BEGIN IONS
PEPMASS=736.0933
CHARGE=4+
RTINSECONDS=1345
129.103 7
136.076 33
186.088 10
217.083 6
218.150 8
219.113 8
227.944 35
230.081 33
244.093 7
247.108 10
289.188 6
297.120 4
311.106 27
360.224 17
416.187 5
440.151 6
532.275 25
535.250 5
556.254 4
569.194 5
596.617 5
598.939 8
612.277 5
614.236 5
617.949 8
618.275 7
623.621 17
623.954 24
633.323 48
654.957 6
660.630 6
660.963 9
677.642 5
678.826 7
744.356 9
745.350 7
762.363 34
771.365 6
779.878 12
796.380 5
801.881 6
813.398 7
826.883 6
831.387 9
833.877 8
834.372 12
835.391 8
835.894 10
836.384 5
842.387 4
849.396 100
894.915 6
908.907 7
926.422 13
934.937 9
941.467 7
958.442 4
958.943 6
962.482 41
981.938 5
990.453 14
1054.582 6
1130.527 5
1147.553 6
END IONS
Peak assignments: y2 +AK at 218.150, y3 +A at 289.188, y4 +A at 360.224, y6 +GD at 532.275, y7 +T at 633.323, y8 +E at 762.363, y9 +S at 849.396, y10 +L at 962.482, y12 +GQ at 1147.553, b2 +YM[Oxidation] at 311.106, b3 +E at 440.151, b4 +E at 569.194, b15²⁺ at 833.877, b15³⁺ at 556.254, b16³⁺ +Q at 598.939, b17²⁺ +G at 926.422, b17³⁺ at 617.949, b18²⁺ +Q at 990.453, b18³⁺ at 660.630, y1-H2O at 129.103, y8-H2O at 744.356, y8-NH3 at 745.350, y9-H2O at 831.387, y12-NH3 at 1130.527, b2-CH4SO at 247.108, b18-NH3²⁺ at 981.938, int. QG at 186.088, int. SE at 217.083, int. EN at 244.093, Imm-Y at 136.076, b18³⁺+i at 660.963, b15²⁺+i at 834.372
Likeliest peptide: YM[Oxidation]EENDQLKKGAAGDQGQLSETGDAAAK (0.99)
PTMs: oxidation on M2
Chemical formula: C120H193N35O49S
Calculated monoisotopic mass: 2940.3407 Da
Error: +1.1 ppm
Intensity explained: 65%
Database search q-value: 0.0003
Source protein: B-cell receptor-associated protein (Bcap31, A0AAX6SFM9)
Organism: Heterocephalus glaber
Measured neutral mass: 2940.344 Da

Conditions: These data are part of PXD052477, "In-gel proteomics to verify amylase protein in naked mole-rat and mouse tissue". The study's record names Mus musculus and Heterocephalus glaber. Recorded for this sample: extract: in-gel tryptic digest. The proteins had been digested by trypsin. The instrument was Orbitrap Exploris 480, and the fragmentation method was HCD.